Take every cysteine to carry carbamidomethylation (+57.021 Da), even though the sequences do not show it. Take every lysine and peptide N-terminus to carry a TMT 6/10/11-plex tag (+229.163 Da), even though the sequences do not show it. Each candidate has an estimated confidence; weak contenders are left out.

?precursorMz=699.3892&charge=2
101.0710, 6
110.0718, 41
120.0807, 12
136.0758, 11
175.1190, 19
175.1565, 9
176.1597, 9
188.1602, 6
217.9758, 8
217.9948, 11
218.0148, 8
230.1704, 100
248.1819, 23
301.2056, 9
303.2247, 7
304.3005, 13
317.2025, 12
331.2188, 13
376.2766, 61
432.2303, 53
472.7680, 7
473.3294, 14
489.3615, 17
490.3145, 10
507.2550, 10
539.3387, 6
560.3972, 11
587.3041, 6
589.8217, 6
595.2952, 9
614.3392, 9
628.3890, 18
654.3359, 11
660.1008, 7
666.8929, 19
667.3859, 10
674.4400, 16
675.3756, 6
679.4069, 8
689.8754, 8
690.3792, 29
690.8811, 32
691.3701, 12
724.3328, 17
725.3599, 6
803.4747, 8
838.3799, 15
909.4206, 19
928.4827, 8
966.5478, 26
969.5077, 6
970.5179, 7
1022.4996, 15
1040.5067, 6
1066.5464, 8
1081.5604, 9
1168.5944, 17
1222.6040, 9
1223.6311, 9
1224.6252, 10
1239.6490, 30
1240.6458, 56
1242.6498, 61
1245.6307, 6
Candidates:
#1 SN[+0.9840]YENALK, confident, 99%
Formula: C56[13C]8H102N12[15N]2O20; Monoisotopic mass: 1396.7604 Da; Backbone bonds with an ion: 7 of 7; Organism: Rattus norvegicus; Measured neutral mass: 1396.764 Da; Order taken from the database: none
Fragment annotation:
m/z 376.2766: y(1)
m/z 489.3615: y(2)
m/z 560.3972: y(3)
m/z 674.4400: y(4)
m/z 966.5478: y(6)
m/z 317.2025: b(1)
m/z 432.2303: b(2)
m/z 595.2952: b(3)
m/z 724.3328: b(4)
m/z 838.3799: b(5)
m/z 909.4206: b(6)
m/z 1022.4996: b(7)
m/z 690.3792: prec-H2O^2+
m/z 690.8811: prec-NH3^2+
m/z 136.0758: imm(Y)
m/z 230.1704: tag ion

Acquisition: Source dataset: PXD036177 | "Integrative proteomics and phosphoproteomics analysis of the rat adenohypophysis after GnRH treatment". Biological source: Rattus norvegicus. Proteins were proteolysed with trypsin. Fragmentation: HCD; instrument: Q Exactive HF.